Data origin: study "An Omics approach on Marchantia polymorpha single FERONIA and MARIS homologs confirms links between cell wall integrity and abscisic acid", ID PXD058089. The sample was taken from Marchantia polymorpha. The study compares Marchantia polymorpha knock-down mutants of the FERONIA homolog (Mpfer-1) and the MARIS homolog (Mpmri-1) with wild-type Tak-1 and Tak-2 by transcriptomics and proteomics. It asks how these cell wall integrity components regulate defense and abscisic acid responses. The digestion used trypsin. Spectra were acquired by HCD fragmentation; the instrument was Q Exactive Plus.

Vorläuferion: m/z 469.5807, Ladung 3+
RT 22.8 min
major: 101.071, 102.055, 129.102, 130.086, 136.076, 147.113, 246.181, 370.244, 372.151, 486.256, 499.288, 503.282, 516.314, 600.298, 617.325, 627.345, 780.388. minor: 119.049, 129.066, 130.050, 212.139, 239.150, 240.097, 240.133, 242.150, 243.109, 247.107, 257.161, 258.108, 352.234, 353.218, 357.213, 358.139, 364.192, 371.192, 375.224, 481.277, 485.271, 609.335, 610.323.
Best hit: KQIEQYNQEVK [very high, 99%]
Formula: C61H99N17O21; Precursor mass error: +0.1 ppm; Share of listed intensity explained: 90%; Backbone bonds with an ion: 9 of 10; Species: Marchantia polymorpha; Stretches of unproven order: K1-Q2
Peak labels: {"147.113": "y1", "246.181": "y2", "375.224": "y3", "503.282": "y4", "617.325": "y5", "780.388": "y6", "257.161": "b2", "370.244": "b3", "499.288": "b4", "627.345": "b5", "129.102": "y1-H2O", "130.086": "y1-NH3", "357.213": "y3-H2O", "485.271": "y4-H2O", "486.256": "y4-NH3", "600.298": "y5-NH3", "239.150": "b2-H2O", "240.133": "b2-NH3", "352.234": "b3-H2O", "353.218": "b3-NH3", "481.277": "b4-H2O", "609.335": "b5-H2O", "610.323": "b5-NH3", "240.097": "internal EQ-H2O", "242.150": "internal QI", "243.109": "internal NQ", "258.108": "internal EQ", "371.192": "internal QIE", "372.151": "internal NQE", "101.071": "immonium Q", "102.055": "immonium E", "136.076": "immonium Y"}